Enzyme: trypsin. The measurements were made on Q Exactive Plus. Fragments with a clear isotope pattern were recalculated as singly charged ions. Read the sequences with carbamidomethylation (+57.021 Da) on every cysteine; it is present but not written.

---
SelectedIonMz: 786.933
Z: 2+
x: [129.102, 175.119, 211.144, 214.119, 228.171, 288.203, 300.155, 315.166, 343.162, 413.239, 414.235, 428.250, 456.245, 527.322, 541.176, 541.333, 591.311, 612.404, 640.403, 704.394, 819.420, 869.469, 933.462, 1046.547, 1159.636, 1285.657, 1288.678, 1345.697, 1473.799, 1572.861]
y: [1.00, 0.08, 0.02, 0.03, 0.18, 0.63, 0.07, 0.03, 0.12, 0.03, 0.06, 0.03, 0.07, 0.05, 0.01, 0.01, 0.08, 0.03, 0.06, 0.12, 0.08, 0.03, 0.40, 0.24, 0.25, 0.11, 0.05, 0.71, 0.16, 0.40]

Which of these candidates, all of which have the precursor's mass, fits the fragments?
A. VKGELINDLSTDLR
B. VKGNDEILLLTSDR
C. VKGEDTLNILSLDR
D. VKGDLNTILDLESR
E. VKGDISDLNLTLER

Option A. b and y ions matched: 17 for A, 8 for B, 7 for C, 5 for D and 5 for E.

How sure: secure, 99%
Assignments: 175.119 [y1 +R] | 288.203 [y2 +L] | 591.311 [y5 +STD] | 704.394 [y6 +L] | 819.420 [y7 +D] | 933.462 [y8 +N] | 1046.547 [y9 +I] | 1159.636 [y10 +L] | 1288.678 [y11 +E] | 1345.697 [y12 +G] | 1473.799 [y13 +K] | 228.171 [b2 +VK] | 414.235 [b4 +GE] | 527.322 [b5 +L] | 640.403 [b6 +I] | 869.469 [b8 +ND] | 1285.657 [b12] | 211.144 [b2-NH3] | 612.404 [a6] | 1572.861 [precursor] | 300.155 [int GEL] | 315.166 [int KGE] | 343.162 [int IND] | 413.239 [int GELI] | 428.250 [int KGEL] | 456.245 [int LIND]